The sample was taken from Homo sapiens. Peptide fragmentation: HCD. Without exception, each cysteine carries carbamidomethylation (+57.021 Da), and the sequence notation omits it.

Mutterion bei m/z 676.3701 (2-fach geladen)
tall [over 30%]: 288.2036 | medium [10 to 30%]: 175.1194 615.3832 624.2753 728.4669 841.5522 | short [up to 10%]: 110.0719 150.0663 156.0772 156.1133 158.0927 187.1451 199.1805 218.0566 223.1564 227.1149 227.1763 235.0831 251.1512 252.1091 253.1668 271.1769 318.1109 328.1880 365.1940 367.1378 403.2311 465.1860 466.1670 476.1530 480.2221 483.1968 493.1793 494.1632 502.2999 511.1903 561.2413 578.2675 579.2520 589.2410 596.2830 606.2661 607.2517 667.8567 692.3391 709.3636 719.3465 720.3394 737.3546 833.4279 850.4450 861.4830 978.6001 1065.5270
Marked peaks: y2 (288.2036) | y6 (728.4669) | y7 (841.5522) | y1 (175.1194) | b6 (624.2753) | y5 (615.3832) | b5 (511.1903) | immonium H (110.0719) | y2-NH3 (271.1769) | b6-NH3 (607.2517) | a5 (483.1968) | a6 (596.2830) | b7 (737.3546) | internal-NH (252.1091) | internal-HL (251.1512) | b5-NH3 (494.1632) | b6-H2O (606.2661) | y1-NH3 (158.0927) | y3 (403.2311) | b5-H2O (493.1793) | internal-NHL (365.1940) | internal-LI-CO (199.1805) | b7-NH3 (720.3394) | b8 (850.4450) | a7 (709.3636) | internal-LI (227.1763) | internal-LVD (328.1880) | y4 (502.2999) | internal-HL-CO (223.1564) | internal-DNH (367.1378) | b7-H2O (719.3465) | internal-DNHL (480.2221) | prec-NH3^2 (667.8567)
Peptide call: GSDNHLILVDLR (prob. 99%)
Elemental formula: C58H98N18O19; Calculated mass: 1350.7256 Da; Error: +0.1 ppm; Share of listed intensity explained: 85%; Protein: Serine hydroxymethyltransferase, cytosolic (SHMT1, P34896); Position in protein: 353-364; Taxon: Homo sapiens; Measured neutral mass: 1350.726 Da; Stretches of unproven order: G1-H5